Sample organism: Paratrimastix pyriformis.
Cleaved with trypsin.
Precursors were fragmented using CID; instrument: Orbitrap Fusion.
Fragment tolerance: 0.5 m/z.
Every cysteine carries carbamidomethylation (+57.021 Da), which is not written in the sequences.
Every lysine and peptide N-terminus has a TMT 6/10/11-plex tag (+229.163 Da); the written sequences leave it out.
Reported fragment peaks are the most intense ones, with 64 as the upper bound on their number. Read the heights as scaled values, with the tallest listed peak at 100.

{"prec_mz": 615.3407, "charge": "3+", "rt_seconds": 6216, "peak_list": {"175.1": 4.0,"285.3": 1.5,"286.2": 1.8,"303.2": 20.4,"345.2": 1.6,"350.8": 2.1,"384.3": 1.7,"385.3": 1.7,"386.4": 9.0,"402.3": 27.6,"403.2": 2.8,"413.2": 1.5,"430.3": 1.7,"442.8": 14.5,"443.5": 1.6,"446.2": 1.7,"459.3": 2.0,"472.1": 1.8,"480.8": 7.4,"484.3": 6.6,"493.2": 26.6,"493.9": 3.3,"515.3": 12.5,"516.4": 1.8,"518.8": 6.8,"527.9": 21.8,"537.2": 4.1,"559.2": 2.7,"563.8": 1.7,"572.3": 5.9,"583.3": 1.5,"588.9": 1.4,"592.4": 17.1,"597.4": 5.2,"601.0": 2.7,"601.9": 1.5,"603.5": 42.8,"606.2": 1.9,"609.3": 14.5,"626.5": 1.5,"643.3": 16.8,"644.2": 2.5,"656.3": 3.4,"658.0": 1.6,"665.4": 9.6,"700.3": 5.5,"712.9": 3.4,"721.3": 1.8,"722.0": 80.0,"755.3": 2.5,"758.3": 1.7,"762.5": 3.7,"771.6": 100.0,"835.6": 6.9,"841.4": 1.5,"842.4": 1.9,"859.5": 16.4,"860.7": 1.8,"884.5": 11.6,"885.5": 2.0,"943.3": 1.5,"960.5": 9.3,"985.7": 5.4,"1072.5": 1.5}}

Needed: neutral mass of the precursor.
From (m/z − 1.00728) × 3 we get 1843.000 Da.

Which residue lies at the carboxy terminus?
Arginine (R)

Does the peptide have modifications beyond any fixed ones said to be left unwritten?
Nope.

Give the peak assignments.
175.1 is y1 +R; 303.2 is y2 +Q; 402.3 is y3 +V; 515.3 is y4 +L; 859.5 is y7 +SEQ; 960.5 is y8 +T; 480.8 is y8^2+; 459.3 is b2 +ND; 572.3 is b3 +I; 700.3 is b5 +AG; 386.4 is b6^2+ +A; 884.5 is b7 +L; 442.8 is b7^2+; 493.2 is b8^2+ +T; 665.4 is b11^2+ +SEQ; 722.0 is b12^2+ +L; 771.6 is b13^2+ +V; 835.6 is b14^2+ +Q; 755.3 is y6-NH3; 484.3 is b8-H2O^2+; 527.9 is b9-H2O^2+; 656.3 is b11-H2O^2+; 712.9 is b12-H2O^2+; 762.5 is b13-H2O^2+; 592.4 is b10-H2O^2+ or y11-H2O^2+; 643.3 is b4 or y5; 609.3 is precursor-H2O^3+; 403.2 is y3 isotope; 516.4 is y4 isotope; 885.5 is b7 isotope

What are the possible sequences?
NDIAGALTSEQLVQR
Match confidence: 99%
Close rivals: none in contention

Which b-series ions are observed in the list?
b2, b3, b5, b6, b7, b8, b11, b12, b13 and b14.